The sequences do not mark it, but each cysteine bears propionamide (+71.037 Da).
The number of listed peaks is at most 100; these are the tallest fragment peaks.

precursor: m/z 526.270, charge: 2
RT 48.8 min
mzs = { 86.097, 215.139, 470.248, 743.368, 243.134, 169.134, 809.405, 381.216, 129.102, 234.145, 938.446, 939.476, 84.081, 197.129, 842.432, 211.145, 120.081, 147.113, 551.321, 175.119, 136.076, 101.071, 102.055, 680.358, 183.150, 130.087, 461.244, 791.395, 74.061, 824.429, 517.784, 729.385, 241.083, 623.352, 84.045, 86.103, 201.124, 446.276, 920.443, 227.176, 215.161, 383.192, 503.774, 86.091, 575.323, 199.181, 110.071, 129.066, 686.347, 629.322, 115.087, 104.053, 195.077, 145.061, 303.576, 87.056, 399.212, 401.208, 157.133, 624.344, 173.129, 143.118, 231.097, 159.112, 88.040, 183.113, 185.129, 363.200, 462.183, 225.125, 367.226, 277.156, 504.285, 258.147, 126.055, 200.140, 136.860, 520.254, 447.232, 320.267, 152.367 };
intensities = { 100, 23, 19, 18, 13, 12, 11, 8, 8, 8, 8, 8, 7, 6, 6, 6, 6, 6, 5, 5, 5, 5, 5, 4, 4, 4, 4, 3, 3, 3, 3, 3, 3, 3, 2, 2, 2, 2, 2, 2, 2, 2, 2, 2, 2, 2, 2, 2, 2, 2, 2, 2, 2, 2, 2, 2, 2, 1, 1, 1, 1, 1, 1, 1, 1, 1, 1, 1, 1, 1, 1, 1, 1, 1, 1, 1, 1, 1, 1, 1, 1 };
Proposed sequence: IEEEGLFSK
Certainty: almost certain
Next best: none in contention
Modifications: none
Molecular formula: C47H74N10O17
Monoisotopic mass: 1050.5233 Da
Intensity explained: 55%
Backbone bonds with an ion: 7 of 8
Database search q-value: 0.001
Organism: Bos taurus
Order not shown by the fragments: G5-L6
Labelled peaks:
y(1) +K: 147.113
y(2) +S: 234.145
y(3) +F: 381.216
y(5) +GL: 551.321
y(6) +E: 680.358
y(7) +E: 809.405
y(8) +E: 938.446
b(2) +IE: 243.134
y(1)-H2O: 129.102
y(1)-NH3: 130.087
y(3)-H2O: 363.200
y(7)-H2O: 791.395
y(8)-H2O: 920.443
b(2)-H2O: 225.125
a(2): 215.139
Imm-E-H2O: 84.045
Imm-K-NH3: 84.081
Imm-L/I: 86.097
Imm-E: 102.055
Imm-F: 120.081

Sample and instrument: This one is from Bos taurus. The sample: strain: German Holstein; material: kidney cortex and medulla; medium: total mixed ration, 15% crude protein. Digestion: trypsin. Measured on Q Exactive HF.